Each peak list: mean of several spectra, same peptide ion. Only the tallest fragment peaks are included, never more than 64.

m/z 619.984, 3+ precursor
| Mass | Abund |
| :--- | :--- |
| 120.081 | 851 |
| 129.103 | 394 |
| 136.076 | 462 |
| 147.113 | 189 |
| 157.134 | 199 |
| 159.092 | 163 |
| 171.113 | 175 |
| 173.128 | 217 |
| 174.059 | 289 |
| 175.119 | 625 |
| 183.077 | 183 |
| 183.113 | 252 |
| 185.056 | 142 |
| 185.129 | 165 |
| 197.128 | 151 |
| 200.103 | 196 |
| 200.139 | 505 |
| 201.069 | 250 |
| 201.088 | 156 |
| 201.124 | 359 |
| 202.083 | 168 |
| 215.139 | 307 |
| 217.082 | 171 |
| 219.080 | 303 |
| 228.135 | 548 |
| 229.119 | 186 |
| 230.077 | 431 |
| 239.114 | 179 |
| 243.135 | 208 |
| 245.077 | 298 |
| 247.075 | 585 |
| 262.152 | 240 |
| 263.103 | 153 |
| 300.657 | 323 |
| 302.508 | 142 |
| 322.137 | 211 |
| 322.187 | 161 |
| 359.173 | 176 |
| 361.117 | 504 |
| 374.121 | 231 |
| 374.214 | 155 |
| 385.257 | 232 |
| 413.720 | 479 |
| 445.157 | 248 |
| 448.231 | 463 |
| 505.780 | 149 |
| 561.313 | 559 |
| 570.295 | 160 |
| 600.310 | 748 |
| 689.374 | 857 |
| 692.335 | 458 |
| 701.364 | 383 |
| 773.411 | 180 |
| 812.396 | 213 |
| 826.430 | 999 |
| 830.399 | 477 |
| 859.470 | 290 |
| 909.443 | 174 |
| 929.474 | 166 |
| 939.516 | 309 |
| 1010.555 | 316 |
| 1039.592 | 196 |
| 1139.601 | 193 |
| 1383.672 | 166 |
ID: LNMLTVAEGVETPEQAR
Est. probability: 99%
Modified residues: none | Monoisotopic mass: 1856.9302 Da | Intensity explained: 22% | Backbone bonds with an ion: 8 of 16 | Source protein: Probable cyclic di-GMP phosphodiesterase PdeN (pdeN, P76446) | Protein's organism: Escherichia coli | Order not fixed by the main ion series: L1-N2, L4-G9, P13-E14, Q15-A16
Peak annotations:
m/z 175.119: y1
m/z 200.139: a2
m/z 228.135: b2
m/z 300.657: y5²⁺
m/z 359.173: b3
m/z 374.214: y3
m/z 600.310: y5
m/z 701.364: y6
m/z 812.396: y7-H2O
m/z 830.399: y7
m/z 929.474: b9

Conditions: The material is from Escherichia coli. Fragmentation method: HCD.